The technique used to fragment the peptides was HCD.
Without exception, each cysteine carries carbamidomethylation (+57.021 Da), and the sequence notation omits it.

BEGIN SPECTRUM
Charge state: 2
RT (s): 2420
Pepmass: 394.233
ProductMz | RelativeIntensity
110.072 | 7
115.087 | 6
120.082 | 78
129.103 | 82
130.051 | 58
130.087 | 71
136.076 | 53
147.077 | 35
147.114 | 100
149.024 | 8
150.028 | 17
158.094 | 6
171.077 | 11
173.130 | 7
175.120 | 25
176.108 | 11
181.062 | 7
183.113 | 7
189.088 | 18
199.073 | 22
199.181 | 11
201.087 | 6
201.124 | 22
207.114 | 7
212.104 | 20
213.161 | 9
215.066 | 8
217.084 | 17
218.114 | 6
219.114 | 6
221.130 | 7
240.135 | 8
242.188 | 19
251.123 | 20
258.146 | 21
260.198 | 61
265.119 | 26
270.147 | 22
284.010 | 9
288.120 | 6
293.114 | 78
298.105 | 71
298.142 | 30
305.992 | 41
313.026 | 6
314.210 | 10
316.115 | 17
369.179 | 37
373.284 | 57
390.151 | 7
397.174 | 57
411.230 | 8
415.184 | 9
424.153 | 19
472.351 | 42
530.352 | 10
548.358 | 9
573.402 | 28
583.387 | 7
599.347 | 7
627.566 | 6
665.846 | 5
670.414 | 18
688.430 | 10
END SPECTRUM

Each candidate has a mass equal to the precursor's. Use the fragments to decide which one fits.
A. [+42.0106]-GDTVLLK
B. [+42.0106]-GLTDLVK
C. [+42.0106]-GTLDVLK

The answer is [+42.0106]-GDTVLLK, option A. Looking at matched b and y ions, we get 9 for A, 2 for B and 4 for C.

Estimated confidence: 99%
What each peak is: y(1)-H2O 129.103, y(1)-NH3 130.087, y(1) 147.114, b(2) 215.066, y(2)-H2O 242.188, y(2) 260.198, a(3) 288.120, b(3)-H2O 298.105, int TVL 314.210, b(3) 316.115, y(3) 373.284, b(4)-H2O 397.174, b(4) 415.184, y(4) 472.351, y(5) 573.402, y(6)-H2O 670.414, y(6) 688.430